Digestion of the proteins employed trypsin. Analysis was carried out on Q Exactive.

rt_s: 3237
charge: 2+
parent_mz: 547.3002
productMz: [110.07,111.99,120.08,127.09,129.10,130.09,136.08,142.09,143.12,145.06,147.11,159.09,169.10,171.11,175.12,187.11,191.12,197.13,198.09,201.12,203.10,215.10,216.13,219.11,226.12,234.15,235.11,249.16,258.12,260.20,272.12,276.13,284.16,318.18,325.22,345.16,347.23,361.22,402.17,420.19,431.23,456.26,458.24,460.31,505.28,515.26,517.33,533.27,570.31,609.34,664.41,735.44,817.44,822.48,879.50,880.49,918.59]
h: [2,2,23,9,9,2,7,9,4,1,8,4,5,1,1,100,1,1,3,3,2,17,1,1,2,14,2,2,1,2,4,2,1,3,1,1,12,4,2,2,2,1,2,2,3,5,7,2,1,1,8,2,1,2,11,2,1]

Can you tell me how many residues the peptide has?
The peptide is 11 residues long.

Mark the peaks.
120.08 [imm F], 129.10 [y(1)-H2O], 130.09 [y(1)-NH3], 143.12 [internal-GI-CO], 145.06 [internal-GS], 147.11 [y(1)], 171.11 [internal-GI], 187.11 [a(2)], 191.12 [internal-AF-CO], 201.12 [internal-LS], 215.10 [b(2)], 216.13 [y(2)-H2O], 219.11 [internal-AF], 234.15 [y(2)], 272.12 [b(3)], 276.13 [internal-AFG], 318.18 [internal-FGI], 347.23 [y(3)], 460.31 [y(4)], 517.33 [y(5)], 664.41 [y(6)], 735.44 [y(7)], 822.48 [y(8)], 879.50 [y(9)]

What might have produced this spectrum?
1. DVGSAFGILSK 99%
Another precursor seems to contribute: KPVMGGEDFAWYLK (3+), giving 260.20 [y(2)], 325.22 [b(3)], 456.26 [b(4)], 570.31 [b(6)], 609.34 [y(4)]